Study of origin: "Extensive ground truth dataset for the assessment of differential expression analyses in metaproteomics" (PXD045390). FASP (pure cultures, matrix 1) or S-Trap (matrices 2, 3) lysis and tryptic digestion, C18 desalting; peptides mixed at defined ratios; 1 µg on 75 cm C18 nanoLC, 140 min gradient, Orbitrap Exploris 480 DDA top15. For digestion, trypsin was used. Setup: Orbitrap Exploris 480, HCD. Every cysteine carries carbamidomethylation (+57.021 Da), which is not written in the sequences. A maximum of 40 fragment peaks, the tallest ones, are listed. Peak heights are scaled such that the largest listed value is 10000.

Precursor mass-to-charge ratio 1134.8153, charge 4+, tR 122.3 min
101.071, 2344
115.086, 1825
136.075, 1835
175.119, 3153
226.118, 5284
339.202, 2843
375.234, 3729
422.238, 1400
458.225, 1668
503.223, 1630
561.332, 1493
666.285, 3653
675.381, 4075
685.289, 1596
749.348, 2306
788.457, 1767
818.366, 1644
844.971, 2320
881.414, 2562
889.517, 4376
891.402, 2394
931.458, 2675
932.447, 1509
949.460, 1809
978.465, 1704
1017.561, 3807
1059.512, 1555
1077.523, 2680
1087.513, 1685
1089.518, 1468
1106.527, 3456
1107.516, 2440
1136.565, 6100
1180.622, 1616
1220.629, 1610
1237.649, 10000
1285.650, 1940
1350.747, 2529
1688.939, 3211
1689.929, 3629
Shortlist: {"DLQTSGFSIQPQYNYPQPVDGQQQQPQLIGYQTINSVTVR": "90%"}
Modified residues: none; Backbone bonds with an ion: 15 of 39; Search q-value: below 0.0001
Peak identities: 101.071 [immonium Q]; 136.075 [immonium Y]; 175.119 [y1]; 226.118 [int(QP)]; 339.202 [int(IQP)]; 375.234 [y3]; 422.238 [int(PQPV)]; 458.225 [b4]; 503.223 [int(PQYN)]; 561.332 [y5]; 666.285 [int(PQYNY)]; 675.381 [y6]; 749.348 [b7]; 788.457 [y7]; 818.366 [b8-H2O]; 844.971 [y15^2]; 889.517 [y8]; 931.458 [b9-H2O]; 932.447 [b9-NH3]; 949.460 [b9]; 1017.561 [y9]; 1059.512 [b10-H2O]; 1077.523 [b10]; 1180.622 [y10]; 1220.629 [y11-NH3]; 1237.649 [y11]; 1350.747 [y12]; 1688.939 [y15]; 1689.929 [y15 13C]